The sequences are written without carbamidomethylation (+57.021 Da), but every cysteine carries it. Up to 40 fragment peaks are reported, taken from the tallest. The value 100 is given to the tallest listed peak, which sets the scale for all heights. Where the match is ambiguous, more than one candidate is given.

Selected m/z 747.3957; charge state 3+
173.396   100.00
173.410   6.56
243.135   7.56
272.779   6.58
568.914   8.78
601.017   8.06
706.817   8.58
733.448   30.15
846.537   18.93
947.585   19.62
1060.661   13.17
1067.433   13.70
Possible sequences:
1. LEFFDDANDLLTLVTTLTAK 90%
Mods: none
Theoretical neutral mass: 2239.1624 Da
Share of listed intensity explained: 43%
Taxon: Ferrimicrobium acidiphilum
Peptide ends: one end was not made by the enzyme
Order not shown by the fragments: L1-E2, F3-D9, V14-K20
Interpreted peaks: 733.448: y(7); 947.585: y(9); 846.537: y(8); 1067.433: b(9); 1060.661: y(10); 243.135: b(2)

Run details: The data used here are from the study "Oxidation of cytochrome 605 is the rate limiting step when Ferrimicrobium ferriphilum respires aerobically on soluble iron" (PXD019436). Biological source: Ferrimicrobium acidiphilum DSM 19497. Recorded for this sample: run type: fraction series; strain: DSM 19497; material: cells; fraction: basic reverse phase fraction 05. The peptides result from digestion with trypsin. These are HCD spectra acquired on Orbitrap Fusion.